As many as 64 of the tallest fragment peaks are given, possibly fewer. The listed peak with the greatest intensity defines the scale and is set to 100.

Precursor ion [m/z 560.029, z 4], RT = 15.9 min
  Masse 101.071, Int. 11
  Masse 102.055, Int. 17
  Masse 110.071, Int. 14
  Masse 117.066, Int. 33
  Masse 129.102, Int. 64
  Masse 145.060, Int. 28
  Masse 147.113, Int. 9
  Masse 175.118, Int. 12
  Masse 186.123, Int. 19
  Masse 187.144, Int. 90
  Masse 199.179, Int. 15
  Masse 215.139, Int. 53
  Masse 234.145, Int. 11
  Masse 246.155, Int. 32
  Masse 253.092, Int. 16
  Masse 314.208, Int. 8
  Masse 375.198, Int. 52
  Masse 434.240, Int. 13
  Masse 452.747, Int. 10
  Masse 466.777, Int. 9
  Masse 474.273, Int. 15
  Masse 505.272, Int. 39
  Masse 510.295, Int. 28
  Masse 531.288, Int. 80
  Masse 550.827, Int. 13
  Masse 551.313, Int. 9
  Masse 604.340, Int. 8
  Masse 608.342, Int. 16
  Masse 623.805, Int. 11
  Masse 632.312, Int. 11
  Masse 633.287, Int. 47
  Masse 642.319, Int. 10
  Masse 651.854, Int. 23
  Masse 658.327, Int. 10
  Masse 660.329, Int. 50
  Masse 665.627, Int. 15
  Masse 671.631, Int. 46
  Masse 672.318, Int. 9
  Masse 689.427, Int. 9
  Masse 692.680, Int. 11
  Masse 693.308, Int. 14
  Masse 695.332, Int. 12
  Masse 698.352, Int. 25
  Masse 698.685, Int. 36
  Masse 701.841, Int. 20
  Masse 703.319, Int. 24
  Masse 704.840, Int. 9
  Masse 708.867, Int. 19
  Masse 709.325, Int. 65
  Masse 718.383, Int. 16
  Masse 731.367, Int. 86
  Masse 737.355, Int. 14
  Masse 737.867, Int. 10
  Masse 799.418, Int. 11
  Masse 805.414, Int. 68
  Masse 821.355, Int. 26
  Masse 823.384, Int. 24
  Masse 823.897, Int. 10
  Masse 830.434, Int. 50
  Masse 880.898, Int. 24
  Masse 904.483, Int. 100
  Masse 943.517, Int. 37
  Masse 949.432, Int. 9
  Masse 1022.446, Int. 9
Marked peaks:
ion	m/z
y1 +R	175.118
y2 +A	246.155
y3 +E	375.198
y4 +V	474.273
y5 +G	531.288
y6 +E	660.329
y7 +A	731.367
y8 +V	830.434
y9 +L	943.517
y12^2+ +SGK	608.342
y13^2+ +S	651.854
y14^2+ +N	708.867
y20^3+	698.352
b2 +GS	145.060
b8	821.355
y6-H2O	642.319
b14-H2O^2+	695.332
a2	117.066
immonium Q	101.071
immonium E	102.055
y20^3+ M+1	698.685
Top candidate: GSGDRYGQNSSGKLVAEGVEAR
Confidence: near certain, 99%
Alternatives: none
Modified residues: none; Chemical formula: C91H149N31O35; Backbone bonds with an ion: 13 of 21; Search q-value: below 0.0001; From protein: Inosine-5'-monophosphate dehydrogenase (guaB, B2UQ38); Observed mass: 2236.087 Da
Probable second peptide in the scan: TIVSNVAGTTR/2 at m/z 559.81, with b2 215.139, b3 314.208, y5 505.272, y6 604.340, y7 718.383, y8 805.414, y9 904.483

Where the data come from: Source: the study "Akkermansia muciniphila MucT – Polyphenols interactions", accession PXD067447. The sample originates from Akkermansia muciniphila ATCC BAA-835. Conditions of this sample: strain: MucT (ATCC BAA-835); material: cells; medium: basal medium; treatment: vehicle control; time: 21 h. Protein cleavage by trypsin. Tandem mass spectra were obtained on Orbitrap Exploris 480 by means of HCD fragmentation.